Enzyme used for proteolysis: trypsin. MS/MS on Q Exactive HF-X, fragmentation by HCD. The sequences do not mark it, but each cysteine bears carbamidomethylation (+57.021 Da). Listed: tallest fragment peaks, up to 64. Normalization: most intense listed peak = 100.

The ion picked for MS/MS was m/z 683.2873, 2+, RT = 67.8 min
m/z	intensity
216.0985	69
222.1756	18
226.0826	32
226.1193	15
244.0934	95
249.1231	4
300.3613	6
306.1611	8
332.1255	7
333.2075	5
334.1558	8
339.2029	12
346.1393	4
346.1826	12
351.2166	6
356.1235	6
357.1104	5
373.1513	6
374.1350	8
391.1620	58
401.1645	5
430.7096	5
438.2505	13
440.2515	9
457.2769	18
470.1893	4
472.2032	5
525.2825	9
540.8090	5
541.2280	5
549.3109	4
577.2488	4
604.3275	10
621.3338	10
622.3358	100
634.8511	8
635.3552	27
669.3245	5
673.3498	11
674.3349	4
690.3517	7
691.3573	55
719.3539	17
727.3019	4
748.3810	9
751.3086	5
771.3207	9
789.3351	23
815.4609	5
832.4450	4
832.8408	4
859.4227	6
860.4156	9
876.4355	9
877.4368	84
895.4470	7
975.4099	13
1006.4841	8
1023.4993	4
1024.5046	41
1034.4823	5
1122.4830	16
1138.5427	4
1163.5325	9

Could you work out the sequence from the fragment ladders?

The neutral mass is 1364.560 Da for the 2+ precursor at m/z 683.2873.

y ladder (C-terminus first), start = water + proton (19.018):
y ion 222.1756: +203.1578 = a gap that this step does not resolve
y ion 351.2166: +129.0410 = E
y ion 438.2505: +87.0339 = S
y ion 525.2825: +87.0320 = S
y ion 622.3358: +97.0533 = P
y ion 789.3351: +166.9993 = S(+79.97)
y ion 975.4099: +186.0748 = W
y ion 1122.4830: +147.0731 = F
Between the last y ion and the whole peptide (MH+): 243.08 = a gap that fits D + Q, or E + N, or G + W (order open)

Stepping through the b ions from the N-terminus, beginning from a proton (1.007):
b2 244.0934: +243.0861 = a gap that fits D + Q, or E + N, or G + W (order open)
b3 391.1620: +147.0686 = F

These singly charged ions give only part of the sequence: <gap 243.0861>FWS(ph)PSSE<gap 203.1578>.

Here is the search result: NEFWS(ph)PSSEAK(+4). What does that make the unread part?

- NE: calculated 243.086, observed 243.0861
- AK(+4): calculated 203.157, observed 203.1578
Its calculated mass is 1364.559 Da, and the precursor gives 1364.560.

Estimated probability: 0.99
Identified fragments: a2 (216.0985); y2 (222.1756); b2-H2O (226.0826); b2 (244.0934); FW-CO internal (306.1611); y3-H2O (333.2075); FW internal (334.1558); y7-H3PO4(2+) (346.1826); y3 (351.2166); b3-H2O (373.1513); b3-NH3 (374.1350); b3 (391.1620); PSSE internal (401.1645); y4 (438.2505); PSSEA internal (472.2032); y5 (525.2825); y6-H2O (604.3275); y6 (622.3358); y7-H3PO4 (691.3573); y7-H2O (771.3207); y7 (789.3351); y8-H3PO4 (877.4368); y8 (975.4099); y9-H3PO4 (1024.5046); y9 (1122.4830)